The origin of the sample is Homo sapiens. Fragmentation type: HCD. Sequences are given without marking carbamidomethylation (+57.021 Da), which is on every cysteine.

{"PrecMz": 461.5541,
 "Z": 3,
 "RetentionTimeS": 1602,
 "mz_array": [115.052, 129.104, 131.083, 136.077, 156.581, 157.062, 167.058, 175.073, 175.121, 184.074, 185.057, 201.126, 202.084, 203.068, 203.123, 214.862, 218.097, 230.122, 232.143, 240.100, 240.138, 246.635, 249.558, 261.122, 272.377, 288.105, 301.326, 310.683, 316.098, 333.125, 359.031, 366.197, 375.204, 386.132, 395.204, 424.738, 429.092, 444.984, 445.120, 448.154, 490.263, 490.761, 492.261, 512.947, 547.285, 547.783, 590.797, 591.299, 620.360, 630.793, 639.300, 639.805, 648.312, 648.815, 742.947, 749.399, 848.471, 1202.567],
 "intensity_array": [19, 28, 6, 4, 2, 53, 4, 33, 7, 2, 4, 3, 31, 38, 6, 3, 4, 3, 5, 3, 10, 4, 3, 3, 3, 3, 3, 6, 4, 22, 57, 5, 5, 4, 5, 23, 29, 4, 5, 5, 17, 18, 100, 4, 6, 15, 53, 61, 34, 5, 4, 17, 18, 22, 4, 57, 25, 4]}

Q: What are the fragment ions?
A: {"136.077": "imm Y", "175.073": "a2", "175.121": "y1", "184.074": "int. SN-H2O", "185.057": "b2-H2O", "202.084": "int. SN", "203.068": "b2", "232.143": "y2", "246.635": "y4++", "310.683": "y5++", "333.125": "int. SNM", "366.197": "y6-H2O++", "375.204": "y6++", "386.132": "b4-H2O", "395.204": "y3", "424.738": "y7++", "448.154": "int. DSNM", "490.263": "y8++", "490.761": "y8++ iso1", "492.261": "y4", "547.285": "y9++", "590.797": "y10++", "591.299": "y10++ iso1", "620.360": "y5", "639.300": "y11-H2O++", "639.805": "y11-NH3++", "648.312": "y11++", "648.815": "y11++ iso1", "749.399": "y6", "848.471": "y7"}

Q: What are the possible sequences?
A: SDSNMVEKPYGR
P(correct): 0.99

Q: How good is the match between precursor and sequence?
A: Expected m/z 461.5505; deviation +7.8 ppm.

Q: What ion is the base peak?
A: m/z 492.261: y4, the last 4 residues (PYGR), charge 1+.

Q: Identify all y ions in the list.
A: y1, y2, y3, y4, y5, y6, y7, y8, y9, y10 and y11.

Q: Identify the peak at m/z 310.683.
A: m/z 310.683 is labelled y5++, which refers to the last 5 residues (KPYGR), charge 2+.